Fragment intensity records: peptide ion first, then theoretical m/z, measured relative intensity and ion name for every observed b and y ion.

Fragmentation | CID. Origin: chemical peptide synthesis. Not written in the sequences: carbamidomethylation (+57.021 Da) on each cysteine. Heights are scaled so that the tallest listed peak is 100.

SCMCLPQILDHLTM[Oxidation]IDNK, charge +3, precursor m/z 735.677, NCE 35
245.137/1 (y4++);248.070/8 (b2);261.156/3 (y2);369.179/1 (y6++);376.183/1 (y3)
379.110/3 (b3);489.267/1 (y4);494.250/1 (y8++);539.141/3 (b4);551.763/1 (y9++)
608.306/2 (y10++);636.302/1 (y5);652.225/6 (b5);664.848/1 (y11++);678.299/1 (b11++)
728.877/1 (y12++);749.278/1 (b6);777.403/44 (y13++);785.365/1 (b13++);833.945/20 (y14++)
850.434/1 (y7);877.336/1 (b7);913.961/53 (y15++);915.424/24 (b15++);972.938/8 (b16++)
979.481/100 (y16++);987.493/1 (y8);990.421/1 (b8);1029.959/1 (b17++);1059.496/1 (y17++)
1102.520/1 (y9);1103.505/1 (b9);1215.604/1 (y10);1218.532/1 (b10);1328.688/1 (y11)
1468.675/1 (b12);1553.799/1 (y13);1569.722/1 (b13);1666.883/1 (y14)

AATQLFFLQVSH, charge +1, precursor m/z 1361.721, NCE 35
470.236/7 (y4);485.272/1 (b5);583.320/26 (y5);632.340/18 (b6);730.388/30 (y6)
779.409/20 (b7);877.457/22 (y7);892.493/44 (b8);990.541/15 (y8);1020.551/42 (b9)
1118.599/2 (y9);1119.620/100 (b10);1206.652/36 (b11);1219.647/24 (y10);1290.684/6 (y11)

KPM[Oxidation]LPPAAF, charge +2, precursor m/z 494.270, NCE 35
166.086/42 (y1);226.155/1 (b2);237.123/21 (y2);292.167/1 (b5++);308.160/1 (y3)
340.694/1 (b6++);373.190/1 (b3);376.212/4 (b7++);405.213/3 (y4);411.731/78 (b8++)
486.274/31 (b4);502.266/17 (y5);583.327/3 (b5);615.350/1 (y6);680.380/1 (b6)
751.417/42 (b7);762.385/1 (y7);822.454/100 (b8);859.438/1 (y8)

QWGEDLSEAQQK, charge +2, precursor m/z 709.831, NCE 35
275.171/8 (y2);315.145/10 (b2);372.167/1 (b3);402.217/1 (y7++);403.230/16 (y3)
459.730/1 (y8++);474.267/60 (y4);501.209/3 (b4);524.251/3 (y9++);603.310/38 (y5)
616.236/7 (b5);645.802/8 (y11++);690.342/100 (y6);729.320/4 (b6);803.426/39 (y7)
816.352/4 (b7);918.453/48 (y8);945.395/13 (b8);1016.432/4 (b9);1047.495/9 (y9)
1104.517/48 (y10);1144.491/4 (b10);1272.549/6 (b11);1290.596/2 (y11)